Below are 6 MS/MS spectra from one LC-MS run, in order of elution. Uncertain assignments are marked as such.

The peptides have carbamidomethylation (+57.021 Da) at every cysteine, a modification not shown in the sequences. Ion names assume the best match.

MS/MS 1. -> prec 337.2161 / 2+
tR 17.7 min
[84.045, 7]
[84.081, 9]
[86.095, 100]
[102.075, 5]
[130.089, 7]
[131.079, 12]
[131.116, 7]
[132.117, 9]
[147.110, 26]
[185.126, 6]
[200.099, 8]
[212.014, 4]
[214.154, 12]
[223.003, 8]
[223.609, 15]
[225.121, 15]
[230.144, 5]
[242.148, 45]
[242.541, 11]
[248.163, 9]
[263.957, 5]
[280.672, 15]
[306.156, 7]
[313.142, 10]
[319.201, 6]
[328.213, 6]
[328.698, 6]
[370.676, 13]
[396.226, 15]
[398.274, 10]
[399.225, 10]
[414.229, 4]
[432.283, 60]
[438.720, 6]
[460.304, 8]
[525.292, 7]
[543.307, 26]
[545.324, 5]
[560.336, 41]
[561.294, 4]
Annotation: imm(K-NH3) (84.081), imm(L/I) (86.095), y1-NH3 (130.089), y1 (147.110), b2 (185.126), a3 (214.154), b3 (242.148), y2 (248.163), y3 (319.201), prec-H2O++ (328.213), prec-NH3++ (328.698), y4 (432.283)
Match: AIGIATK
Posterior probability: 15%
Lower-ranked matches: IALGTAK (confidence 10%)
The fragments do not clearly separate these candidates.

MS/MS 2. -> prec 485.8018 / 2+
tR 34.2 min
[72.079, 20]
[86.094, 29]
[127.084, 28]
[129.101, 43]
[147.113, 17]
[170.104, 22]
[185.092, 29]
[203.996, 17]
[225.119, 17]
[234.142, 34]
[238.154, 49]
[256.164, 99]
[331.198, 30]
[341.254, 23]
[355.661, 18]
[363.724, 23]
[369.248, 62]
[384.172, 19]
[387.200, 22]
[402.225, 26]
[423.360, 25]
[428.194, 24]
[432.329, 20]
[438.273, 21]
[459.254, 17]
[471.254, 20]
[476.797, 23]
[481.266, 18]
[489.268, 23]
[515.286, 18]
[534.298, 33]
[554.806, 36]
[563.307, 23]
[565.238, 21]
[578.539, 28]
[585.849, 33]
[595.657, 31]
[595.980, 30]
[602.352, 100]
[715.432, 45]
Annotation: -
Match: no peptide assigned

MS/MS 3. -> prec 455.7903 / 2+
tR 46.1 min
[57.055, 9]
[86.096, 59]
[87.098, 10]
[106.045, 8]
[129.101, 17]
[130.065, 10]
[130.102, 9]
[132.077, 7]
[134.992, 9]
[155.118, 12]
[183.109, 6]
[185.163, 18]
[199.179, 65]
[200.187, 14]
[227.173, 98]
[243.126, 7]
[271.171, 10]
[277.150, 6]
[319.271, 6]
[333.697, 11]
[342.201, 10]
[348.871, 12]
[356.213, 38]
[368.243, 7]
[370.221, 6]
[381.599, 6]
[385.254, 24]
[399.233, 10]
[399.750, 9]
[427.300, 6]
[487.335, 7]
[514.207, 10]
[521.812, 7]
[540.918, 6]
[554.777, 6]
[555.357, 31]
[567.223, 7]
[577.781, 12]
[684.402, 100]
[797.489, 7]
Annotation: imm(L/I) (86.096), imm(L/I) 13C (87.098), a2 (199.179), b2 (227.173), y2-NH3 (271.171), y6-H2O++ (333.697), IEV internal (342.201), b3 (356.213), y3 (385.254), y5 (555.357), y6 (684.402), y7 (797.489)
Match: IIEVAPIR
Posterior probability: 50%

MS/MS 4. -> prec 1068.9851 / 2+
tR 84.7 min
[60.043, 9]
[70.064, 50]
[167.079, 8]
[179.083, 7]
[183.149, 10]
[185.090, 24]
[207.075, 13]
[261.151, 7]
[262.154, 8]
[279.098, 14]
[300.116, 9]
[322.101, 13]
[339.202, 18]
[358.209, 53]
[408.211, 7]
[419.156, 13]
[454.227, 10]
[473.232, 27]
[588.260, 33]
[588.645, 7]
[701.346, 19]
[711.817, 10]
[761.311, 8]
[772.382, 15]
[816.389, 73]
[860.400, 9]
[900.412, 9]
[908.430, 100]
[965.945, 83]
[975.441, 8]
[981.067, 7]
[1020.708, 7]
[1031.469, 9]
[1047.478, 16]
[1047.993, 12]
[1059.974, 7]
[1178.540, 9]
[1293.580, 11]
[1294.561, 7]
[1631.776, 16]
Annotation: -
Match: none found

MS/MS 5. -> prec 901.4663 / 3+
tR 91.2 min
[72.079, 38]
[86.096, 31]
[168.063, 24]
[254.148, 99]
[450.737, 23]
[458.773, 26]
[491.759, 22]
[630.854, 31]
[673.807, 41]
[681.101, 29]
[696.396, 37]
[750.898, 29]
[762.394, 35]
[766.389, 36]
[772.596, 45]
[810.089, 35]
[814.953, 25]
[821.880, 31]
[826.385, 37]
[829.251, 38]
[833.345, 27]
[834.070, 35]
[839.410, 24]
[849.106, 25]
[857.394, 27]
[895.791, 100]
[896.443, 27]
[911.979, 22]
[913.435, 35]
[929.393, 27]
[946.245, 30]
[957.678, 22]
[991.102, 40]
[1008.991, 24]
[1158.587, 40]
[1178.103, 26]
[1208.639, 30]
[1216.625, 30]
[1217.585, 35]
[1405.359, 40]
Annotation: -
Match: no peptide assigned

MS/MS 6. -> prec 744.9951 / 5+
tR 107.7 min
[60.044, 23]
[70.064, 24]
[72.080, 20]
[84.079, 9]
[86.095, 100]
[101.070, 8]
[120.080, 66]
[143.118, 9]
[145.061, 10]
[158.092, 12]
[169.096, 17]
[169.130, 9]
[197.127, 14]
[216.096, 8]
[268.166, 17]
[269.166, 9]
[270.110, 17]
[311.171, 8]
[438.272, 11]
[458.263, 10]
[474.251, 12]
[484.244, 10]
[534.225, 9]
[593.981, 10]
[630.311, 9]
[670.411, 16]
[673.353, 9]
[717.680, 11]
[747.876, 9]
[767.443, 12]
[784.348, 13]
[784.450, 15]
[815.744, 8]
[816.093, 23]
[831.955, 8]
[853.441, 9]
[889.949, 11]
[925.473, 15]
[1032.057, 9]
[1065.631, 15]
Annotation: -
Match: unknown

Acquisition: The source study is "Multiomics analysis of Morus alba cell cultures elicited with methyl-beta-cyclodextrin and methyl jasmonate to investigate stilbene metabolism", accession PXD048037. The biological source of the sample is Morus alba. Morus alba cell suspension cultures were elicited with methyl-beta-cyclodextrin plus methyl jasmonate to study stilbene biosynthesis. Elicited and control cultures were sampled over a time course, and label-free proteomics was run at 24, 48 and 72 hours alongside RNA-seq used to reannotate the genome. For digestion, trypsin was used. Measured on 6550 iFunnel Q-TOF LC/MS (CID).